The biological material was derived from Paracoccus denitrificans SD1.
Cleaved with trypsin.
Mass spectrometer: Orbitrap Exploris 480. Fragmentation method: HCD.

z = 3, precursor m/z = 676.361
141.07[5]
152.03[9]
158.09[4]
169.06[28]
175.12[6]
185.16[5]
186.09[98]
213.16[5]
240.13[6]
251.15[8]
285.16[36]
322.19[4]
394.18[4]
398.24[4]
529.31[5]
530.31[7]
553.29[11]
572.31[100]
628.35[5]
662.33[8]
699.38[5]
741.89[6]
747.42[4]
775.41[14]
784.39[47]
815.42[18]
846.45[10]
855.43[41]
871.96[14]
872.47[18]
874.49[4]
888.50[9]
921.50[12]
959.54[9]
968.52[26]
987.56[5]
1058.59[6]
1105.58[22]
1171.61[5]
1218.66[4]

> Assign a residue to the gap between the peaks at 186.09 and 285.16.
The gap comes to 99.07. The residue that fits is valine (V), residue mass 99.07.

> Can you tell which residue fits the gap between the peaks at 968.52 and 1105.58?
With a residue mass of 137.06, histidine (H) matches the gap of 137.06.

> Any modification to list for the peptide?
None.

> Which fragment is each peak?
  572.31 y5
  186.09 b2
  784.39 y7
  855.43 y8
  285.16 b3
  169.06 b2-NH3
  968.52 y9
  1105.58 y10
  872.47 y15²⁺ M+1
  815.42 y14²⁺
  871.96 y15²⁺
  921.50 y16²⁺
  553.29 y10²⁺
  251.15 int LH
  741.89 y13²⁺
  175.12 y1
  213.16 int VL
  185.16 int VL-CO
  628.35 b6-H2O
  1218.66 y11
  158.09 a2
  322.19 int HLA
  398.24 b4

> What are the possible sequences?
GQVLFTYLHLAPDPAQTR (99%)

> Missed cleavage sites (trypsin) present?
Zero.